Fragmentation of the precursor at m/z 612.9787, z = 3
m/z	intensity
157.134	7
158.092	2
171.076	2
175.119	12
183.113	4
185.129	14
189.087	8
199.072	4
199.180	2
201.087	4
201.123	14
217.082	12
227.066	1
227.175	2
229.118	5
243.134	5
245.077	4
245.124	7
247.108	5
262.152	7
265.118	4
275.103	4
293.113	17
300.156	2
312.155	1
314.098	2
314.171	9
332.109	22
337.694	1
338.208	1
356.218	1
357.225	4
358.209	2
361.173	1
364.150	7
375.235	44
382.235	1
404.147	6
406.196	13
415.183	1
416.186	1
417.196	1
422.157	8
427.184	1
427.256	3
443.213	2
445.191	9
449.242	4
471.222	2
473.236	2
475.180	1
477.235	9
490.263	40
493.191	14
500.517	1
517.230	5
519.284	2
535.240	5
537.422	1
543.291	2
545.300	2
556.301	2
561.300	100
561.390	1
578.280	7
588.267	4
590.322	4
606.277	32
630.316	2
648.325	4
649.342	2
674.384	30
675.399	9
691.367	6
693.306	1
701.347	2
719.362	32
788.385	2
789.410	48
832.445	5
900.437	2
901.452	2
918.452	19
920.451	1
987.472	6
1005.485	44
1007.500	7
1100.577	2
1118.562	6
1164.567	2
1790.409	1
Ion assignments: 157.134: a2, 158.092: y1-NH3, 175.119: y1, 183.113: internal-IS-H2O, 185.129: b2, 189.087: internal-SE-CO, 199.072: internal-SE-H2O, 199.180: internal-II-CO, 201.087: internal-AE, 201.123: internal-IS, 217.082: internal-SE, 227.066: internal-ED-H2O, 227.175: internal-II, 229.118: internal-DI, 243.134: internal-EI, 245.077: internal-ED, 245.124: y2-NH3, 262.152: y2, 265.118: internal-EY-CO, 275.103: internal-EY-H2O, 293.113: internal-EY, 300.156: internal-DIA, 314.098: internal-SED-H2O, 314.171: b3, 332.109: internal-SED, 337.694: y6(2+), 338.208: internal-EII-H2O, 356.218: internal-EII, 357.225: y3-H2O, 358.209: y3-NH3, 364.150: internal-AEY, 375.235: y3, 404.147: internal-EYE-H2O, 406.196: internal-YEI, 415.183: internal-DIAD, 422.157: internal-EYE, 445.191: internal-ISED, 449.242: a4, 473.236: y4-NH3, 477.235: b4, 490.263: y4, 493.191: internal-AEYE, 519.284: internal-YEII, 535.240: internal-EYEI, 543.291: y5-H2O, 561.300: y5, 578.280: a5, 588.267: b5-H2O, 606.277: b5, 674.384: y6, 691.367: a6, 701.347: b6-H2O, 719.362: b6, 789.410: y7, 832.445: b7, 900.437: y8-H2O, 918.452: y8, 987.472: y9-H2O, 1005.485: y9, 1118.562: y10
Sequence: LAEYEIISEDIADLSR
Certainty: 0.99
PTMs: none | Elemental formula: C80H129N19O30 | Mass error: -0.5 ppm | Bond coverage: 14 of 15 | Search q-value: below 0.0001

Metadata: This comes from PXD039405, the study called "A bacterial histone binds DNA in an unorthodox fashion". Sample details: organism: Bdellovibrio bacteriovorus; material: cells; extract: whole cell extract; method: Q Exactive, HCD, 120 min gradient. The digestion used trypsin. Ion dissociation was performed by HCD.